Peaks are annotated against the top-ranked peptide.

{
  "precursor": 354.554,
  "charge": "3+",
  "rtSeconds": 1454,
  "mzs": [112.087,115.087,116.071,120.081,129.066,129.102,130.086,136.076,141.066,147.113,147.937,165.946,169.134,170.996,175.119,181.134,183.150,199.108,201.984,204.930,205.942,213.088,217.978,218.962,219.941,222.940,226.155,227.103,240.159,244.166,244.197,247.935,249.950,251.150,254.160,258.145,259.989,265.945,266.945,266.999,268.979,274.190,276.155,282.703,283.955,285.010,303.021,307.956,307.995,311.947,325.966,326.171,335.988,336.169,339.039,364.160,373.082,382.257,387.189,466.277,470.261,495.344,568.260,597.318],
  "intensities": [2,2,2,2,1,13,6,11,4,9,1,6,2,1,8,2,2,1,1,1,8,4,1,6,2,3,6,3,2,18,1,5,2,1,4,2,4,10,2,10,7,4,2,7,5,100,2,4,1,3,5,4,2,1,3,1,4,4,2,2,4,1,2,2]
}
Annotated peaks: 147.113 (y1); 244.166 (y2); 470.261 (y4); 254.160 (b2); 382.257 (b3); 240.159 (b4^2); 129.102 (y1-18); 130.086 (y1-17); 226.155 (y2-18); 112.087 (imm R-17)
Candidates, best first:
1) RPKPLPEPK, probability 90%
Calculated mass: 1060.6393 Da
Intensity explained: 19%
Cleavages seen: 6 of 8
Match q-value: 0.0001
From protein: NADH dehydrogenase [ubiquinone] 1 alpha subcomplex subunit 8 (101742612, A0A8R2AV57)
Protein positions: 138-146
Neutral mass: 1060.640 Da
Residues the ladder does not order: R1-P2, P6-E7

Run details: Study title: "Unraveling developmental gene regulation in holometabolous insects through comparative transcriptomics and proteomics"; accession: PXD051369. The sample was obtained from Bombyx mori. The digesting enzyme was trypsin. Spectra from Orbitrap Exploris 480, fragmentation method HCD.